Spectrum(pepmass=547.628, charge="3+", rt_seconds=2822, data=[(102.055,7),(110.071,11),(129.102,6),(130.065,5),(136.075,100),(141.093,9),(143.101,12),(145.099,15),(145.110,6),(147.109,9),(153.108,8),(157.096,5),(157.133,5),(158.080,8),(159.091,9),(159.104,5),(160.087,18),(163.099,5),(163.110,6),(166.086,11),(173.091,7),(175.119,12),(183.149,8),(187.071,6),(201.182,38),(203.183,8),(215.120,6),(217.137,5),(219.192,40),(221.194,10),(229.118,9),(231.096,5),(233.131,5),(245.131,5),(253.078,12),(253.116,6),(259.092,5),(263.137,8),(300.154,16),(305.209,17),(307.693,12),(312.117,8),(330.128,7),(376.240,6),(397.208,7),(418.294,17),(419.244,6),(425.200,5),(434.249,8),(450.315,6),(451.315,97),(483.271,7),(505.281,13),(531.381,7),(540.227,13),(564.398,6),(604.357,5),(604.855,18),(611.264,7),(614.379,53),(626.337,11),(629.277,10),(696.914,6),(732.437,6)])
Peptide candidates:
- EEALDALDGLYK(+304.21) | 70%
Precursor neutral mass: 1639.862 Da
Fragment matches:
- 136.075: immonium Y
- 451.315: y1
- 614.379: y2
- 305.209: whole tag
- 300.154: int(ALD)
- 540.227: b5-H2O
- 307.693: y2^2
- 629.277: b6
- 312.117: b3-H2O
- 611.264: b6-H2O
- 102.055: a1
- 330.128: b3
- 259.092: b2
- 231.096: a2
- 425.200: b4-H2O

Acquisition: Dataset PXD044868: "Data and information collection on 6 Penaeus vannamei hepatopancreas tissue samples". Origin (species): Penaeus vannamei. Sample conditions: material: hepatopancreas; treatment: white spot syndrome virus infection; time: 12 h post infection. Digestion: trypsin. Mass spectrometer: Q Exactive HF.